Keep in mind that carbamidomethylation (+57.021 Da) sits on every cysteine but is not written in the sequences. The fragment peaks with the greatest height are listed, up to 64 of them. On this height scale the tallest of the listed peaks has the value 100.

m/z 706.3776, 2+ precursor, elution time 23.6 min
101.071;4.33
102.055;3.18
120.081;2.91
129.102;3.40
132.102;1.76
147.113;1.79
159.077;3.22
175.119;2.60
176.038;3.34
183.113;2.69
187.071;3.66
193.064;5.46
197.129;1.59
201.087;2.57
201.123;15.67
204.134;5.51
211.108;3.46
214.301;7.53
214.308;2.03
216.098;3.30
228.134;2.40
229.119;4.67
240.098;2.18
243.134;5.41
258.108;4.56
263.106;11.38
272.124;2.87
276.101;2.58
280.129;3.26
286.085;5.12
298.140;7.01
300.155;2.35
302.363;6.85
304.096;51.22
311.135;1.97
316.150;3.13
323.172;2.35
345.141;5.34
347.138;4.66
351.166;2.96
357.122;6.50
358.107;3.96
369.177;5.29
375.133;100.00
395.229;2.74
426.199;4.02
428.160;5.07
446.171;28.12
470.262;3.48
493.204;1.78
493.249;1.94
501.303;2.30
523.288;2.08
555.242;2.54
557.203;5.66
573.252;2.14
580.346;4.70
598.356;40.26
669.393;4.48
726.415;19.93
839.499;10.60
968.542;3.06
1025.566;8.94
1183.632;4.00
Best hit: EVSAGQ[+0.9840]LGAPPTVGK (near certain, 99%)
Modified residues: deamidation on Q6; Elemental formula: C61H102N16O22; Calculated mass: 1410.7355 Da; Matched intensity: 37%; Backbone bonds with an ion: 11 of 14; Precursor neutral mass: 1410.741 Da; Residues whose order the peaks leave open: E1-V2, P11-V13
Fragment ions: 147.113 = y1, 204.134 = y2, 501.303 = y5, 598.356 = y6, 669.393 = y7, 726.415 = y8, 839.499 = y9, 968.542 = y10, 1025.566 = y11, 1183.632 = y13, 229.119 = b2, 316.150 = b3, 573.252 = b6, 129.102 = y1-H2O, 580.346 = y6-H2O, 211.108 = b2-H2O, 298.140 = b3-H2O, 369.177 = b4-H2O, 426.199 = b5-H2O, 555.242 = b6-H2O, 102.055 = a1, 201.123 = a2, 216.098 = int. SAG, 258.108 = int. AGQ[+0.9840], 300.155 = int. GQ[+0.9840]L, 323.172 = int. GAPP, 345.141 = int. SAGQ[+0.9840], 395.229 = int. PPTV

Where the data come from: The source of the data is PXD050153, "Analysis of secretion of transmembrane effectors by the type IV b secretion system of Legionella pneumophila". Organism(s): Legionella pneumophila. For digestion, trypsin was used. Which instrument and fragmentation? Q Exactive and HCD.